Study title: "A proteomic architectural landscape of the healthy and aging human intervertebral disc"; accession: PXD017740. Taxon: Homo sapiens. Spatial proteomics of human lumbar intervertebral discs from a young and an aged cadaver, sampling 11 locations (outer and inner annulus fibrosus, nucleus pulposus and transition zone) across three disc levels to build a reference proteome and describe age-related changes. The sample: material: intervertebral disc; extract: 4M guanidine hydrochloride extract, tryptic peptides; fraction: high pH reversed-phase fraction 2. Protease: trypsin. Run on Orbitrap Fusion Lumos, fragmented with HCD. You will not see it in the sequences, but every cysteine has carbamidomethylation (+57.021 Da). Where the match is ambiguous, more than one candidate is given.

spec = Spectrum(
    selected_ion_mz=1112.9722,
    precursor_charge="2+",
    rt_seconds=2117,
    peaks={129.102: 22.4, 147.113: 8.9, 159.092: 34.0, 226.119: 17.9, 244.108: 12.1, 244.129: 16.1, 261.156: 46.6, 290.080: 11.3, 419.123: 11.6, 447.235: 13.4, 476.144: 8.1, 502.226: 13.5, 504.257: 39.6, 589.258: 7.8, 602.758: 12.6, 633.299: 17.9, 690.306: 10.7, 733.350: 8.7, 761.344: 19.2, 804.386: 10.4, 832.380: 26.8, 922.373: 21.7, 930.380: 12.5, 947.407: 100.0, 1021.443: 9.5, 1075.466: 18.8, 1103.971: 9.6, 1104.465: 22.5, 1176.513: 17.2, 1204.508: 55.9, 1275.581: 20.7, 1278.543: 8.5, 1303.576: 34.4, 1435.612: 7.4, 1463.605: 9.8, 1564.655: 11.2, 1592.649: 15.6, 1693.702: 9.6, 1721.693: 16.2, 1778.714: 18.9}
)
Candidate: RESESTAADQEVCEEGWNK - confident
Modifications: only the fixed ones; Molecular formula: C89H137N27O38S; Calculated mass: 2223.9339 Da; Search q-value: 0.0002; Measured neutral mass: 2223.930 Da
Marked peaks: {"947.407": "b9", "1204.508": "b11", "261.156": "y2", "504.257": "y4", "1303.576": "b12", "159.092": "immonium W", "832.380": "b8", "1104.465": "precursor-NH3(2+)", "129.102": "y1-H2O", "922.373": "y7", "1275.581": "a12", "761.344": "b7", "1778.714": "b16", "1075.466": "b10", "633.299": "y5", "1176.513": "a11", "1721.693": "b15", "244.129": "y2-NH3", "1592.649": "b14", "502.226": "b4", "447.235": "y3", "602.758": "b11(2+)", "930.380": "b9-NH3", "244.108": "internal GW", "419.123": "internal CEE", "290.080": "internal CE", "1564.655": "a14", "690.306": "b6", "804.386": "a8", "1463.605": "b13", "1103.971": "precursor-H2O(2+)", "1693.702": "a15", "1021.443": "y8", "147.113": "y1", "733.350": "a7", "1278.543": "y10", "476.144": "internal CEEG", "589.258": "b5", "1435.612": "a13"}